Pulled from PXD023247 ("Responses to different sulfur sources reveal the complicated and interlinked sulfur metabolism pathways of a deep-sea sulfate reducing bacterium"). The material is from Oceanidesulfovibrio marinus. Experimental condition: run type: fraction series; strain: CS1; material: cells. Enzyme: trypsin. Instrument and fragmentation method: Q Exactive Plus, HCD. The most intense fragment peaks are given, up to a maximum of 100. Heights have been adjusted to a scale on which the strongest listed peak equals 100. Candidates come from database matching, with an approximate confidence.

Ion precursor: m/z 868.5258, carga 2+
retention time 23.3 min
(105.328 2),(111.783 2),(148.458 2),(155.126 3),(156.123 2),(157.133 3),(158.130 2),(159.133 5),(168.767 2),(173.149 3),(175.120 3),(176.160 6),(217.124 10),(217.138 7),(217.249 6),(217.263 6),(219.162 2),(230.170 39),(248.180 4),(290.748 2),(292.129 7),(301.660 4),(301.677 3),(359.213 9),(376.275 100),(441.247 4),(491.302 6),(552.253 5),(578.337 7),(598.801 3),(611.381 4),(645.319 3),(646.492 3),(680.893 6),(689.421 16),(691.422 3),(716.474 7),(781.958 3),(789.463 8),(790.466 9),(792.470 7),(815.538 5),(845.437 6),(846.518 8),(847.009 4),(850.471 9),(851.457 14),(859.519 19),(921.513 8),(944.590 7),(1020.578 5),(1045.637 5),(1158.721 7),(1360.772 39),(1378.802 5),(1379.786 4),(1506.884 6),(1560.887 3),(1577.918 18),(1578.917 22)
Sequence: [+229.1629]-EK[+229.1629]VETLSDK[+229.1629]
Estimated confidence: confident
Also possible: none found
Precursor error: +2.0 ppm
Matched intensity: 56%
Backbone bonds with an ion: 8 of 8
Source protein: Valine--tRNA ligase (valS, A0ABX6NJ08)
Location: 871-879
Organism: Oceanidesulfovibrio marinus
Neutral mass: 1735.037 Da
Residues whose order the peaks leave open: none
Peak labels: 230.17 intact tag, 359.21 b1, 376.28 y1, 491.30 y2, 578.34 y3, 680.89 b8++, 689.42 y8++, 691.42 y4, 716.47 b2, 792.47 y5, 815.54 b3, 859.52 p-H2O++, 921.51 y6, 944.59 b4, 1020.58 y7, 1045.64 b5, 1158.72 b6, 1360.77 b8